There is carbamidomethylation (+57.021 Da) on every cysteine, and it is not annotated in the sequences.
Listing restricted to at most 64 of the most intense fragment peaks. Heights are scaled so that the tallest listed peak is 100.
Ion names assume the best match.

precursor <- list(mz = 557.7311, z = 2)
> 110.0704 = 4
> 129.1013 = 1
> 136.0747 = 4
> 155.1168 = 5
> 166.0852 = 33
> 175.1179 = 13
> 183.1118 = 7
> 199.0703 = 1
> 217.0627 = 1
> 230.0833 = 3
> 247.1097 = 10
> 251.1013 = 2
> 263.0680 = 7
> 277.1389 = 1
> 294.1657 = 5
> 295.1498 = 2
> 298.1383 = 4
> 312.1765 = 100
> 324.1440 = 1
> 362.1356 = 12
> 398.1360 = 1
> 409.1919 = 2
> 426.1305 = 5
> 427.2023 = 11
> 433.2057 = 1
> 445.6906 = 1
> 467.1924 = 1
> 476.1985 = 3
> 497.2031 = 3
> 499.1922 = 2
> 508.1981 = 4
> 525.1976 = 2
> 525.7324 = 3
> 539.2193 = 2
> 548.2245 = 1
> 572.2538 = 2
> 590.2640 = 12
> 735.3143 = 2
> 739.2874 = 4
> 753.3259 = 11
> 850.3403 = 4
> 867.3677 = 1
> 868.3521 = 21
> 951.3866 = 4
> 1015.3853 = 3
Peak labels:
175.1179 → y_1
312.1765 → y_2
427.2023 → y_3
590.2640 → y_4
753.3259 → y_5
868.3521 → y_6
1015.3853 → y_7
508.1981 → y_7 2+
247.1097 → b_2
362.1356 → b_3
525.1976 → b_4
294.1657 → y_2-H2O
295.1498 → y_2-NH3
409.1919 → y_3-H2O
572.2538 → y_4-H2O
850.3403 → y_6-H2O
951.3866 → y_7-CH4SO
476.1985 → y_7-CH4SO 2+
499.1922 → y_7-H2O 2+
183.1118 → b_2-CH4SO
298.1383 → b_3-CH4SO
739.2874 → b_6-CH4SO
497.2031 → a_4
525.7324 → precursor-CH4SO 2+
263.0680 → internal M(+15.99)D
426.1305 → internal M(+15.99)DY
110.0704 → imm H
136.0747 → imm Y
Suggested sequence: VM(+15.99)DYYN(+0.98)HR
Confidence: firm, 99%
Could also be: nothing close
Molecular formula: C48H67N13O16S
Monoisotopic mass: 1113.4549 Da
Precursor error: -6.5 ppm
Matched intensity: 82%
Backbone bonds with an ion: 7 of 7
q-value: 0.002
Protein: Peptidase family M1, membrane alanine aminopeptidase (Fjoh_1191, A5FKP8)
Residues: 331-338

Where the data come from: This sample is of Flavobacterium johnsoniae UW101 origin. Sample details: strain: UW101; material: soluble fraction; extract: SDS-PAGE gel bands, trypsin digest. The protease here was trypsin. The measurements were made on Orbitrap Fusion Lumos.